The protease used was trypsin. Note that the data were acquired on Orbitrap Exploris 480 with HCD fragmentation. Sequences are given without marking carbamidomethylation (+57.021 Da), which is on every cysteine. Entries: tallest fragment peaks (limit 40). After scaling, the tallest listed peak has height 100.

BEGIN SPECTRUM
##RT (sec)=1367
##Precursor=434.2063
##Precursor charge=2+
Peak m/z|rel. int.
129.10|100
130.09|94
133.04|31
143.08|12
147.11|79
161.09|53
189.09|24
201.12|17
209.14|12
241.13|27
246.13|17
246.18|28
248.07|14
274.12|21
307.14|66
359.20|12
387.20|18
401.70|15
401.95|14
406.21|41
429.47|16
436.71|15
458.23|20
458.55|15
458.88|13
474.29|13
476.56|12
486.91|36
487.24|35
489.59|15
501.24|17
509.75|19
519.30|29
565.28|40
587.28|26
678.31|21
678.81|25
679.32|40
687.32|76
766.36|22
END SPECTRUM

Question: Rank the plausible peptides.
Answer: TSCIVCK
Match probability: 0.98
Could also be: none

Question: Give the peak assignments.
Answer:
ion	m/z
y1-H2O	129.10
y1-NH3	130.09
imm C(cam)	133.04
y1	147.11
a2	161.09
b2	189.09
y2	307.14
y3	406.21
y4	519.30
y5	679.32
y6	766.36

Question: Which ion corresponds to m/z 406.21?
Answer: The peak at m/z 406.21 comes from y3, that is, the last 3 residues (VCK), charge 1+.

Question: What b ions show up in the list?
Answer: b2.

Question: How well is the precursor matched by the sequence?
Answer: Error -1.1 ppm vs. calculated m/z 434.2068.

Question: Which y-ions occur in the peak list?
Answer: y1, y2, y3, y4, y5 and y6.